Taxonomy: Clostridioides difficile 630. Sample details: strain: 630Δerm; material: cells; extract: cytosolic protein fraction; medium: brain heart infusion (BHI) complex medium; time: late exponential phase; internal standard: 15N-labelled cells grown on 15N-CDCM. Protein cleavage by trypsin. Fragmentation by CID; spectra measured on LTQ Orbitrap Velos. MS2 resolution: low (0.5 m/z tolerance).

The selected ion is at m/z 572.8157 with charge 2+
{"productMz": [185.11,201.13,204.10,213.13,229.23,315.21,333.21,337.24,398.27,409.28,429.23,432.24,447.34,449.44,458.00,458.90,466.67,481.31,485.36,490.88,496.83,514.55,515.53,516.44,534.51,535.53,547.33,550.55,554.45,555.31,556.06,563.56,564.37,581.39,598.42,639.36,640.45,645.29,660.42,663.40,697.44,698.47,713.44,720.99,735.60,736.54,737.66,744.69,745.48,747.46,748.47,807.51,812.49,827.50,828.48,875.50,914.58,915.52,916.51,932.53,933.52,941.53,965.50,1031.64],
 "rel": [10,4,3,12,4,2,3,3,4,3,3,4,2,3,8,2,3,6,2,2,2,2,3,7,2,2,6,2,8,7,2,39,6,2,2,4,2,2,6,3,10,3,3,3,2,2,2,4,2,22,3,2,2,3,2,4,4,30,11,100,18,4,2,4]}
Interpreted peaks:
ion	m/z
a2	185.11
y2	204.10
b2	213.13
y3	333.21
b4	398.27
y4	432.24
y9-18^2	458.00
b5	485.36
y10^2	516.44
y5	547.33
precursor-18^2	563.56
b6-17	581.39
b6	598.42
y6	660.42
b7	713.44
y7	747.46
y7 M+1	748.47
b8	812.49
y8	875.50
y9-18	914.58
y9-17	915.52
y9-17 M+1	916.51
y9	932.53
y9 M+1	933.52
b9	941.53
y10	1031.64
Best candidate: IVGQSLDVEGK
Confidence: very high
Not ruled out: n/a
PTMs: none
Precursor mass error: +2.9 ppm
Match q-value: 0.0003
Organism: Clostridioides difficile
Residues the ladder does not order: G10-K11